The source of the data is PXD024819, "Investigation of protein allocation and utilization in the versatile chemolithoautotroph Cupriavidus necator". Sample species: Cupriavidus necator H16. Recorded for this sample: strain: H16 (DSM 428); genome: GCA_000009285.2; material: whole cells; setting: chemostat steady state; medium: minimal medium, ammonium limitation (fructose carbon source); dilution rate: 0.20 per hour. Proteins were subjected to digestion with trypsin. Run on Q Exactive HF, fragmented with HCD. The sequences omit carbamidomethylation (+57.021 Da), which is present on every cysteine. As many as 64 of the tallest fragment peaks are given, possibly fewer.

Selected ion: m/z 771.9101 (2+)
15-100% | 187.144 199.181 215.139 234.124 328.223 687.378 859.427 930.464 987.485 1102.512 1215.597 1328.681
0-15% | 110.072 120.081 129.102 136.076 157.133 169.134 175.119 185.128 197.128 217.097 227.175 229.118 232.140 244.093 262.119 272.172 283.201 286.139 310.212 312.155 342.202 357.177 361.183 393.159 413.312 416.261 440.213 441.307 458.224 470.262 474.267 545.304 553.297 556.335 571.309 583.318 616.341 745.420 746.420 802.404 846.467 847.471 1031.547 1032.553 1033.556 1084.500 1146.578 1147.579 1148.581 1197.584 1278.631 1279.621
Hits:
1) TIIIDGAGDAAAIEGR (near certain, 99%)
Modifications: none
Monoisotopic mass: 1541.8049 Da
Precursor error: +0.5 ppm
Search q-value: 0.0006
Source protein: Chaperonin GroEL (groEL, Q0KDR7)
Specificity: one end was not made by the enzyme
Identified fragments: internal-AI-CO (157.13) | y1 (175.12) | internal-AI (185.13) | a2 (187.14) | b2-H2O (197.13) | internal-II-CO (199.18) | b2 (215.14) | internal-II (227.18) | internal-ID (229.12) | y2 (232.14) | internal-DGA (244.09) | internal-IDG (286.14) | b3-H2O (310.21) | b3 (328.22) | internal-IID (342.20) | internal-IDGA (357.18) | y3 (361.18) | a4 (413.31) | b4 (441.31) | y4 (474.27) | y5 (545.30) | b5 (556.34) | y6 (616.34) | y7 (687.38) | y8 (802.40) | y9 (859.43) | y10 (930.46) | y11 (987.49) | y12-H2O (1084.50) | y12 (1102.51) | y13-H2O (1197.58) | y13 (1215.60) | y14 (1328.68)